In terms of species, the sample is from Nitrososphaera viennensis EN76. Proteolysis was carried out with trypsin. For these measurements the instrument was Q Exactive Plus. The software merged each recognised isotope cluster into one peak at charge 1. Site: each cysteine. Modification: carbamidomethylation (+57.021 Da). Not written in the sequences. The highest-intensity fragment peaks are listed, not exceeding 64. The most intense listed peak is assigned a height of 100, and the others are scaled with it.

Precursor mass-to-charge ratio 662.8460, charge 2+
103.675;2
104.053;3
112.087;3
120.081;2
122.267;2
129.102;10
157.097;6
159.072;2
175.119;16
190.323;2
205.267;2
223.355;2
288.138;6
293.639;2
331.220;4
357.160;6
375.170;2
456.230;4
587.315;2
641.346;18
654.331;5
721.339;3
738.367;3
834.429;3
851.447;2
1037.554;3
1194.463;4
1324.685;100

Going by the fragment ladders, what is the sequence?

The precursor at m/z 662.8460, charge 2+, has a neutral mass of 1323.677 Da.

For the y series, read from the C-terminus and start from water plus a proton (19.018):
y1 175.119: +156.101 = R
y2 331.220: +156.101 = R
y(n) 738.367: +407.147 = residues not identified by this step
y(n) 851.447: +113.080 = L/I
y(n) 1037.554: +186.107 = a gap that fits S + V (order open)
Taking the last y ion from MH+ leaves 287.13 = a gap that fits M + R, or T + W (order open)

b ladder, starting at 1.007 for a proton, read from the N-terminus:
b(n) 157.097: +156.090 = a gap that fits R, or G + V (order open)
b(n) 288.138: +131.041 = M
b(n) 375.170: +87.032 = S
b(n) 587.315: +212.145 = a gap that fits L/I + V (order open)

From b 375.170, y 851.447 and the neutral mass: 99.07 = V

So far the sequence reads <156.090>MSVL<407.147>RR, with masses in place of the unread parts. Mass does not tell L from I, so L stands for either.

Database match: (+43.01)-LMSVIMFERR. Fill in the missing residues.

(+43.01)-L weighs 156.090, for the gap of 156.090.
MFE weighs 407.151, for the gap of 407.147.
The peptide's calculated mass is 1323.679 Da.

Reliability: 0.90
Ions assigned:
precursor	1324.685
y1	175.119
a1	129.102
b3-H2O	357.160
b2	288.138
b1	157.097
precursor-NH3^2	654.331
y2	331.220
b4-H2O	456.230
imm. M	104.053
imm. R-NH3	112.087
y6-NH3	834.429
y5-NH3	721.339
y8	1037.554
y5	738.367
b5	587.315
b3	375.170
y6	851.447
imm. F	120.081